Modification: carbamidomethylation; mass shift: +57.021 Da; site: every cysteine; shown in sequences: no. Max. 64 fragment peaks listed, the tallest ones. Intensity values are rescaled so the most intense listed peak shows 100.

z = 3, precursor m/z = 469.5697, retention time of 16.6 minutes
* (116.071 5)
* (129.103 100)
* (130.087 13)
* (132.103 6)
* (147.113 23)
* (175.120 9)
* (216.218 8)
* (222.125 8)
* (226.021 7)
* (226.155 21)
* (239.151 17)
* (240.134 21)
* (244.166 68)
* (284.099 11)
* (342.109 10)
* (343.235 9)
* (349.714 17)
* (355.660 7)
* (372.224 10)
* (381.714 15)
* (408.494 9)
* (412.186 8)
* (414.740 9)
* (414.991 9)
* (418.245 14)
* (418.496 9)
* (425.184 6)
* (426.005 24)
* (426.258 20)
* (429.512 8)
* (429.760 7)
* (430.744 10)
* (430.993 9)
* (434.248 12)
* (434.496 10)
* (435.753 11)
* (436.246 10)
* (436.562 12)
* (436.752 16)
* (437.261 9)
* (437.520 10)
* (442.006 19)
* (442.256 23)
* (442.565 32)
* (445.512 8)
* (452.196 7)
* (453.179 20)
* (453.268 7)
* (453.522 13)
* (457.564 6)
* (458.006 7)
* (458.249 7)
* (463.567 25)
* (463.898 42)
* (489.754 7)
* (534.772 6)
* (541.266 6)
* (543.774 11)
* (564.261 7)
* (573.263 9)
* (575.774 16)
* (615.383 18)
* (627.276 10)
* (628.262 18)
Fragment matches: 147.113 (y1) | 244.166 (y2) | 343.235 (y3) | 615.383 (y6) | 381.714 (y7++) | 489.754 (y9++) | 575.774 (y11++) | 129.103 (y1-H2O) | 130.087 (y1-NH3) | 226.155 (y2-H2O) | 349.714 (y7-CH4SO++) | 543.774 (y11-CH4SO++) | 239.151 (b2-H2O) | 240.134 (b2-NH3) | 412.186 (b4-NH3) | 627.276 (b6-H2O) | 628.262 (b6-NH3) | 573.263 (b11-H2O++) | 463.567 (precursor-H2O+++) | 463.898 (precursor-NH3+++) | 372.224 (int. GSKV)
Ranking: {"QKGDTDM(ox)GSKVPK": "very strong"}
Chemical formula: C57H99N17O22S; Mass error: +0.1 ppm; Explained intensity: 51%; From protein: Manganese stabilising protein (PsbO, D8LG03); Protein positions: 300-312; Measured neutral mass: 1405.687 Da; Stretches of unproven order: Q1-K2, G3-D4, T5-D6, G8-K10

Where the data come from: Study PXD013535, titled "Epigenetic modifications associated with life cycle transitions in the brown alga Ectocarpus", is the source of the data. Taxon: Ectocarpus siliculosus. Experimental condition: strain: Ec32; material: histones from isolated nuclei; extract: acid-extracted histones, SDS-PAGE gel band, protease digest. Cleavage enzyme: trypsin. Setup: Q Exactive HF-X, HCD.